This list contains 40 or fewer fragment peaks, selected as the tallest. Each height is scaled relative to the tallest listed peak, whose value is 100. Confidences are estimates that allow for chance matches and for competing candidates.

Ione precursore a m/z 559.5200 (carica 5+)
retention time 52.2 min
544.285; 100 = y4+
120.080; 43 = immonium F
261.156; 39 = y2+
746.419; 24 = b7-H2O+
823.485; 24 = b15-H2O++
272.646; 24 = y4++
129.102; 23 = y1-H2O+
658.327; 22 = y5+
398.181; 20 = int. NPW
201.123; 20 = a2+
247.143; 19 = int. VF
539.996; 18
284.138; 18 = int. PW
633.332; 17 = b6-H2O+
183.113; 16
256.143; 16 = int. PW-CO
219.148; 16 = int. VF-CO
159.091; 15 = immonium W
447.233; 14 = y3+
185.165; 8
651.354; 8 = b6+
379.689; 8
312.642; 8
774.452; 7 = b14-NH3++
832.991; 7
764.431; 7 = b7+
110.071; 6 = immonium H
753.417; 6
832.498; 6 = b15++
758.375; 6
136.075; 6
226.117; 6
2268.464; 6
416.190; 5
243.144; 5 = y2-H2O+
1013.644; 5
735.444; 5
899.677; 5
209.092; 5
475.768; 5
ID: EVVSHVIKQGKIVFVLSSALNPWNK with an M+1 precursor [90%]
Mods: none
Formula: C130H210N34O34
Theoretical neutral mass: 2791.5749 Da
Intensity explained: 80%
Source protein: 4-hydroxyphenylpyruvate dioxygenase (HPD, P32754)
Protein positions: 56-80
Order not fixed by the main ion series: E1-V6, K8-V15, L16-L20, N24-K25

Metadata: Derived from Homo sapiens. Enzyme: trypsin. Method used for fragmentation: HCD.